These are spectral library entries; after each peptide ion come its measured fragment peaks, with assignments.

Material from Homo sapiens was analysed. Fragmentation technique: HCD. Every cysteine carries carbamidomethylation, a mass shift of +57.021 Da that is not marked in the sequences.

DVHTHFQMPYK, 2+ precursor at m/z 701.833
110.072 39 immonium H
120.081 6 immonium F
129.103 28 y1-18
130.086 18 y1-17
136.076 13 immonium Y
147.113 29 y1
155.118 4
157.134 45
158.099 13
183.149 30
185.128 24
187.107 6 a2
187.144 49
201.124 5
203.121 69
211.145 28
212.103 5
215.139 12
219.116 21
231.116 79
233.129 29
237.134 5
239.114 14
247.110 17
248.160 13
261.123 22
268.167 10
284.009 12
286.177 6
297.030 5
297.192 8
310.177 14 y2
310.212 16
315.041 48
324.145 6
325.186 4
334.149 15 b3-18
347.229 12
352.163 31 b3
360.196 8
407.177 6 FQM internal
407.229 100 y3
409.280 4
433.202 15 b7^2+
433.698 5
440.214 21
453.210 12 b4
471.987 14
496.989 20
498.723 5 b8^2+
500.278 6
507.969 6
514.242 6 THFQ internal
538.268 17 y4
539.004 15
544.242 5
572.253 5 b5-18
585.782 25 y9-18^2+
586.281 26 y9-18^2+ 13C
589.220 5
590.270 6 b5
594.786 20 y9^2+
595.290 24 y9^2+ 13C
644.312 8
644.822 15
676.341 5
683.288 4
684.299 5
692.827 17 precursor-18^2+
693.330 19 precursor-18^2+ 13C
693.840 4
720.428 6
737.333 7 b6
776.864 6
782.330 5
813.391 21 y6
822.381 4
839.926 17
862.908 5
863.407 12
865.392 31 b7
871.914 8
872.435 10
879.432 4
879.919 5
881.415 6
950.457 35 y7
968.448 5
978.395 5
996.425 30
1034.532 5
1043.027 6
1051.505 26 y8
1061.526 6
1131.573 6
1132.602 5
1139.598 5
1140.109 7
1188.529 4
1189.569 8
Confidence: 99%

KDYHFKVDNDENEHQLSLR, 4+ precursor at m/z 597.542
101.072 7 immonium Q
101.108 3 a1
102.056 6 immonium E
110.072 59 immonium H
120.081 14 immonium F
129.103 92
136.076 10 immonium Y
147.114 4
148.881 4
148.912 4
158.093 4 y1-17
175.120 19 y1
218.151 3
226.119 5 b2-18
227.103 8 b2-17
244.131 9 b2
257.141 3 HF-28 internal
273.135 3 YH-28 internal
276.172 6 FK internal
285.135 5 HF internal
288.203 4 y2
292.167 7
299.688 5 y5-18^2+
301.130 11 YH internal
375.236 20 y3
377.223 20 y6^2+
401.699 11 b6-17^2+
410.212 14 b6^2+
416.157 11 DYH internal
445.747 4
448.201 3 YHF internal
451.235 8 b7-17^2+
459.747 9 b7^2+
488.320 31 y4
490.258 3 y8-17^2+
498.767 7 y8^2+
508.746 4 b8-17^2+
516.325 4
517.261 9 b8^2+
527.228 4 b4-17
536.757 4 y17^4+
537.013 3 y17^4+ 13C
544.254 13 b4
554.284 5 y9-18^2+
563.294 9 y9^2+
565.768 4 b9-17^2+
566.281 7 y14^3+
576.261 3
581.929 5
585.587 4
588.779 6
589.032 20
589.281 14
591.267 6 b14^3+
591.597 8 b14^3+ 13C
592.263 3
593.038 9 precursor-18^4+
593.285 74 precursor-17^4+
593.536 100 precursor-17^4+ 13C
599.350 4 y5-17
615.307 9 y15^3+
616.381 35 y5
620.801 6 y10^2+
623.281 3 b10-17^2+
628.270 5
631.794 6 b10^2+
633.950 6 b15^3+
655.315 3
660.991 13 y16^3+
669.308 5 y11-17^2+
674.299 4 b5-17
677.822 14 y11^2+
683.301 3
691.321 11 b5
696.311 3 b11^2+
709.673 5
715.344 16 y17^3+
726.825 6 y12-17^2+
735.336 29 y12^2+
736.330 5
747.688 3
748.019 7
753.331 3 b12^2+
753.454 12
753.690 37 y18^3+
754.344 16
776.360 5 y13-17^2+
784.871 27 y13^2+
809.351 3 b13-17^2+
809.843 4
817.858 10 b13^2+
819.409 3 b6
832.492 4
848.917 10 y14^2+
882.479 4 y7
886.385 3 b14^2+
903.517 15
905.421 3
922.451 8 y15^2+
996.523 4 y8
Confidence: 99%